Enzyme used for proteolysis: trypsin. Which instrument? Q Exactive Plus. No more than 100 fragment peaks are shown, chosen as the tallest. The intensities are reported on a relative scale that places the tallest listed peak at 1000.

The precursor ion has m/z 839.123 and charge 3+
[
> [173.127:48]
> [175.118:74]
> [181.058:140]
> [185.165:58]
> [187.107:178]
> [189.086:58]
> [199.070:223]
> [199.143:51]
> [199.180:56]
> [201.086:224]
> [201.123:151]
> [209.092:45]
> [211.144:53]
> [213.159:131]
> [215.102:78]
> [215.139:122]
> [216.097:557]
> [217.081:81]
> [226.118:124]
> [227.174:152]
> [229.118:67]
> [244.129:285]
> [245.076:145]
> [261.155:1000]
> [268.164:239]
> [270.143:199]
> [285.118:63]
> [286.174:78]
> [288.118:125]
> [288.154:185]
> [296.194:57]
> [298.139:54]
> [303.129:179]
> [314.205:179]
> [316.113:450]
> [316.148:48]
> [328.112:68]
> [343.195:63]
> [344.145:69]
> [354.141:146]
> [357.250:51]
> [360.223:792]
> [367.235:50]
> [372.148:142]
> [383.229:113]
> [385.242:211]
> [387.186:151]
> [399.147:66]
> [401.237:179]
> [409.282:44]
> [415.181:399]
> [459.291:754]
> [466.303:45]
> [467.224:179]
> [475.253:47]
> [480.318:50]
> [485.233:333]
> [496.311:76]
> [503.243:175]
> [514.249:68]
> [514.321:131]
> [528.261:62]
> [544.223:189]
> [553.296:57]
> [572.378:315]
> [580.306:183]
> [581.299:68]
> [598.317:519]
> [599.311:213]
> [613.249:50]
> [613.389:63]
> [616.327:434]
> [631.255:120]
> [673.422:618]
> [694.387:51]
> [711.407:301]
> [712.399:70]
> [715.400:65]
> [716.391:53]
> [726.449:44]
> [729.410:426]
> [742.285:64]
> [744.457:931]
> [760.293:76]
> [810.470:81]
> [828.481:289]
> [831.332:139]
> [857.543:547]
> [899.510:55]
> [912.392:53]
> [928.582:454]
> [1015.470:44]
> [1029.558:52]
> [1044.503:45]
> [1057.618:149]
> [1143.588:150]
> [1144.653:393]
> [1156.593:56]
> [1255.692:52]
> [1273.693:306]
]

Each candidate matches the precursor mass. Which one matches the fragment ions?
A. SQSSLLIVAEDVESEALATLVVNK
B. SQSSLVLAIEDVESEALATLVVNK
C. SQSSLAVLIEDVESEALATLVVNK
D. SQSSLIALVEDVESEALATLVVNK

A: SQSSLLIVAEDVESEALATLVVNK. Counting the matched b and y ions gives 19 for A, 17 for B, 16 for C and 17 for D.

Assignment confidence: 0.99
Fragment ions: y2 (261.155) | y7 (744.457) | y3 (360.223) | y4 (459.291) | y6 (673.422) | b2 (216.097) | y8 (857.543) | b6-H2O (598.317) | y9 (928.582) | int. AED (316.113) | b6 (616.327) | b7 (729.410) | int. VAED (415.181) | y11 (1144.653) | b5-H2O (485.233) | y5 (572.378) | y12 (1273.693) | b7-H2O (711.407) | b8 (828.481) | y2-NH3 (244.129) | int. LAT-H2O (268.164) | int. AE (201.086) | b2-NH3 (199.070) | int. ATLV (385.242) | int. SSL-H2O (270.143) | int. SSL (288.154) | b3 (303.129) | int. SSLL (401.237) | int. SLL (314.205) | int. DV-CO (187.107) | b5 (503.243) | int. LL (227.174) | int. SL (201.123) | b11 (1143.588) | y10 (1057.618) | int. ED (245.076) | b4-H2O (372.148) | int. IV (213.159) | int. SEA (288.118) | int. TL (215.139) | b8-H2O (810.470) | int. ES (217.081) | int. LAT (286.174) | int. DV (215.102) | int. EDV (344.145) | int. VE (229.118) | y3-NH3 (343.195) | b3-H2O (285.118) | int. ES-CO (189.086) | int. IV-CO (185.165) | int. SLL-H2O (296.194) | int. LL-CO (199.180) | b9 (899.510) | int. VES-H2O (298.139) | y12-H2O (1255.692) | int. VV (199.143) | int. VES (316.148) | int. SL-CO (173.127) | y7-H2O (726.449)